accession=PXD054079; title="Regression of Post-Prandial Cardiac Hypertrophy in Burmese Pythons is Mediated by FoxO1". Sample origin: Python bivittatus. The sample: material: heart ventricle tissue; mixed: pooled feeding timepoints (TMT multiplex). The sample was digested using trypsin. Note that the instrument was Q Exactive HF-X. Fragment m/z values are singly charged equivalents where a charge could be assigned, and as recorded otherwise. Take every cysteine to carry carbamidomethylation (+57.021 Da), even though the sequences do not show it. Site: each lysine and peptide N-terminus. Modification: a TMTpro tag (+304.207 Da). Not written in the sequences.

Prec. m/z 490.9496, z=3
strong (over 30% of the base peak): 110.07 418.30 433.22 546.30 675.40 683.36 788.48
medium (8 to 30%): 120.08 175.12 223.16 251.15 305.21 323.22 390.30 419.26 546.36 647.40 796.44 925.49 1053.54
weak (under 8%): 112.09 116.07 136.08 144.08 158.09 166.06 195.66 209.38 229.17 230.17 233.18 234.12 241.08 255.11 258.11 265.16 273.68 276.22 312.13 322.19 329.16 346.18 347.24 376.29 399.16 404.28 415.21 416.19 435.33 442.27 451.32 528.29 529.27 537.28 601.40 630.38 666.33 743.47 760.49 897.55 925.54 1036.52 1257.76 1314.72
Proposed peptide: LQELHLSGNR
P(correct): 0.99
Modified residues: only the fixed ones
Molecular formula: C57[13C]7H108N18[15N]2O19
Monoisotopic mass: 1469.8275 Da
Matched intensity: 80%
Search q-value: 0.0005
Order not fixed by the main ion series: G8-N9
Ion assignments: 175.12 y1 | 346.18 y3 | 433.22 y4 | 546.30 y5 | 683.36 y6 | 796.44 y7 | 925.49 y8 | 1053.54 y9 | 418.30 b1 | 546.36 b2 | 675.40 b3 | 788.48 b4 | 925.54 b5 | 158.09 y1-NH3 | 329.16 y3-NH3 | 415.21 y4-H2O | 416.19 y4-NH3 | 528.29 y5-H2O | 529.27 y5-NH3 | 666.33 y6-NH3 | 1036.52 y9-NH3 | 390.30 a1 | 647.40 a3 | 760.49 a4 | 897.55 a5 | 223.16 internal LH-CO | 251.15 internal LH | 258.11 internal QE | 110.07 immonium H | 112.09 immonium R-NH3 | 305.21 whole tag